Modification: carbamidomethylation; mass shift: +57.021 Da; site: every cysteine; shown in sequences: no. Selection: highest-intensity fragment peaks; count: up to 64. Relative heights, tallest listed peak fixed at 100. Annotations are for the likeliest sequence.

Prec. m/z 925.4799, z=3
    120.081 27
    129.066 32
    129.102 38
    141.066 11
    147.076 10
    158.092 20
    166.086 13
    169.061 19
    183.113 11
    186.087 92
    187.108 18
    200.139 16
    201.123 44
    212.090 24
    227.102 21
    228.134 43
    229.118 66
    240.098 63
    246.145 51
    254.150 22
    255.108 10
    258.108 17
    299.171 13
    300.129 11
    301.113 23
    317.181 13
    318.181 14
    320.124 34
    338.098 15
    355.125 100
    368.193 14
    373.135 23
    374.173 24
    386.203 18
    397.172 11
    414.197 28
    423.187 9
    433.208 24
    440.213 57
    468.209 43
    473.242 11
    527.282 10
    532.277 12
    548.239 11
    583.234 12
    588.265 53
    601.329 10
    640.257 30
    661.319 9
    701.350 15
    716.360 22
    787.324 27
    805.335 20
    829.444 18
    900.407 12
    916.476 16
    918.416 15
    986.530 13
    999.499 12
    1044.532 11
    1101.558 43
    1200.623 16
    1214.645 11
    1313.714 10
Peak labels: 120.081 (immonium F), 186.087 (internal GGA), 228.134 (y2-18), 229.118 (y2-17), 240.098 (b2-18), 246.145 (y2), 258.108 (b2), 299.171 (y3-18), 300.129 (internal NAN), 317.181 (y3), 318.181 (internal GFL), 320.124 (internal DGF), 355.125 (b3-18), 373.135 (b3), 374.173 (internal PEF), 414.197 (y4-17), 433.208 (internal IDGF), 468.209 (b4-18), 473.242 (internal PEFV), 527.282 (y5-17), 583.234 (b5-18), 588.265 (internal PEFVD), 640.257 (b6-18), 701.350 (internal PEFVDI), 787.324 (b7-18), 805.335 (b7), 900.407 (b8-18), 918.416 (b8)
Candidates:
* EQDIDGFLVGGASLKPEFVDIINANL (confidence 60%)
* none of these (confidence 40%)
Precursor neutral mass: 2773.418 Da

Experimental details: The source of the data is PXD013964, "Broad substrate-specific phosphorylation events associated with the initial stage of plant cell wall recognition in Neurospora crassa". In terms of species, the sample is from Neurospora crassa. Experimental condition: strain: FGSC 2489; genotype: wild type; medium: Vogel's salts, pre-grown on 2% sucrose; treatment: glucomannodextrins; dose: 2 mM; time: 2 minute. For digestion, trypsin was used. MS/MS acquired on Q Exactive.